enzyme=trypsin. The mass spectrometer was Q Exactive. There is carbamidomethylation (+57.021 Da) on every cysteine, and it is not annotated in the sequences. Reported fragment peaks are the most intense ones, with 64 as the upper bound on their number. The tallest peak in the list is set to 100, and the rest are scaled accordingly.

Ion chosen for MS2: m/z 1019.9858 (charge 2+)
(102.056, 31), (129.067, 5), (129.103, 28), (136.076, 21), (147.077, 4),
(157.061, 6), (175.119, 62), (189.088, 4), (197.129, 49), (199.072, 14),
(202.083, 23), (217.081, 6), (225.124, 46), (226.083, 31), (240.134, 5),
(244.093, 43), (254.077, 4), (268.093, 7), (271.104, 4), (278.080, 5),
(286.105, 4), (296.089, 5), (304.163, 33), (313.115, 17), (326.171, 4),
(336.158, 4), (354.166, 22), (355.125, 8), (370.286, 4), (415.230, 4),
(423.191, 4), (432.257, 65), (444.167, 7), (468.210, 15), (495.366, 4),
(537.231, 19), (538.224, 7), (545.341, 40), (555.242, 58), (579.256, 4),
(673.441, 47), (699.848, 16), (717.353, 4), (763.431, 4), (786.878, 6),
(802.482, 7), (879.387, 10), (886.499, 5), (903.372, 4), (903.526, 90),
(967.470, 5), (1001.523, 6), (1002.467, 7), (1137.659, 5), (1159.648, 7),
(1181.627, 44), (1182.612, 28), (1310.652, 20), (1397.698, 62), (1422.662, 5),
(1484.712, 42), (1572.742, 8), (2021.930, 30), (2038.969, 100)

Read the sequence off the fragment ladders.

The precursor is at m/z 1019.9858, its charge is 2+, and its neutral mass is 2037.957 Da.

We read the y series from the C-terminus, starting from water plus a proton (19.018):
y1 175.119: +156.101 = R
y2 304.163: +129.044 = E
y3 432.257: +128.094 = K
y4 545.341: +113.084 = L/I
y5 673.441: +128.100 = K
y6 802.482: +129.041 = E
y7 903.526: +101.044 = T
y9 1181.627: +278.101 = a mass that would fit D + Y, or F + M
y10 1310.652: +129.025 = E
y11 1397.698: +87.046 = S
y12 1484.712: +87.014 = S
From the final y ion to the full peptide (MH+): 554.25 = residues not identified by this step

b ions in order from the N-terminus, measured from a proton (1.007):
b(n) 225.124: +224.117 = residues not identified by this step
b(n) 354.166: +129.042 = E
b(n) 468.210: +114.044 = N
b(n) 555.242: +87.032 = S

Partial sequence: <224.117>ENSSSE<278.101>TEKLKER. Mass does not tell L from I, so L stands for either.

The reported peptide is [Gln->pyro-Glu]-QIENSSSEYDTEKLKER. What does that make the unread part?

The gap of 224.117 is [Gln->pyro-Glu]-QI, calculated 224.116.
The gap of 278.101 is YD, calculated 278.090.
The whole peptide comes to 2037.949 Da, against 2037.957 measured.

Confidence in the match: very strong
Explained peaks: [(102.056, "Imm-E"), (136.076, "Imm-Y"), (175.119, "y1+"), (189.088, "int(SE-CO)"), (197.129, "a2+"), (199.072, "int(SE-H2O)"), (202.083, "int(NS)"), (217.081, "int(SE)"), (225.124, "b2+"), (226.083, "int(EN-H2O)"), (244.093, "int(EN)"), (304.163, "y2+"), (326.171, "a3+"), (336.158, "b3-H2O+"), (354.166, "b3+"), (415.230, "y3-NH3+"), (432.257, "y3+"), (468.210, "b4+"), (537.231, "b5-H2O+"), (545.341, "y4+"), (555.242, "b5+"), (673.441, "y5+"), (802.482, "y6+"), (886.499, "y7-NH3+"), (903.526, "y7+"), (1001.523, "y8-NH3+"), (1181.627, "y9+"), (1310.652, "y10+"), (1397.698, "y11+"), (1484.712, "y12+"), (2038.969, "p+")]